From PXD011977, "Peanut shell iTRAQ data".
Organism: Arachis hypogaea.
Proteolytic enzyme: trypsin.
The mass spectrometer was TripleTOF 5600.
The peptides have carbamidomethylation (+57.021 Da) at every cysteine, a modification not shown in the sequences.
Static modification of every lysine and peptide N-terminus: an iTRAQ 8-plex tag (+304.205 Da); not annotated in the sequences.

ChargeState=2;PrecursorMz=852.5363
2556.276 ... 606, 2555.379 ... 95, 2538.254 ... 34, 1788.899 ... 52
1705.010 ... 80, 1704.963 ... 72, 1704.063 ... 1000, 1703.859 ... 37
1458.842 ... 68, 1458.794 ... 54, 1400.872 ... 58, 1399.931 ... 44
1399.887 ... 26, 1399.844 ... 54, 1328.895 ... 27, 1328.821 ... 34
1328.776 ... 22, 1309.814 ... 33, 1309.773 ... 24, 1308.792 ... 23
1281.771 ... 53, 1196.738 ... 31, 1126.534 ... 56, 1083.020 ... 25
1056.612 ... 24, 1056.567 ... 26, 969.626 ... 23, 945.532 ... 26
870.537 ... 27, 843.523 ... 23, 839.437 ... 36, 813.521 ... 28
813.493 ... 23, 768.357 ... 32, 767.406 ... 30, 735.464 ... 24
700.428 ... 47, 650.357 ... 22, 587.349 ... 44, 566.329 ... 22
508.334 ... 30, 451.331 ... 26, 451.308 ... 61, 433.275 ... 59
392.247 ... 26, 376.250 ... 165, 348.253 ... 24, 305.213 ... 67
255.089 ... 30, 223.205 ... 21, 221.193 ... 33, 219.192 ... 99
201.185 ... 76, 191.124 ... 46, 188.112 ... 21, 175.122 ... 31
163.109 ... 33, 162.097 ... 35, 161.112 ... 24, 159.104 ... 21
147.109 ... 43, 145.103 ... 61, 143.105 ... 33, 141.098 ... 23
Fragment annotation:
- tag ion, 305.213
- a1, 348.253
- b1, 376.250
- b2, 433.275
- y2, 508.334
- b4, 587.349
- b5, 700.428
- y4, 735.464
- b6, 813.521
- prec-H2O^2, 843.523
- b7, 870.537
- b10, 1196.738
- y11, 1328.821
- prec, 1704.063
Leading candidate: AGPGILGVNLGK
Confidence in the match: fairly high
Modifications: only the fixed ones
Formula: C63[13C]14H134N20[15N]2O20
Theoretical neutral mass: 1703.0555 Da
Mass error: +1.5 ppm
Matched intensity: 39%
Bonds covered: 8 of 11
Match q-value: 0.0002
Observed mass: 1703.058 Da
Order taken from the database: P3-G4, N9-L10, G11-K12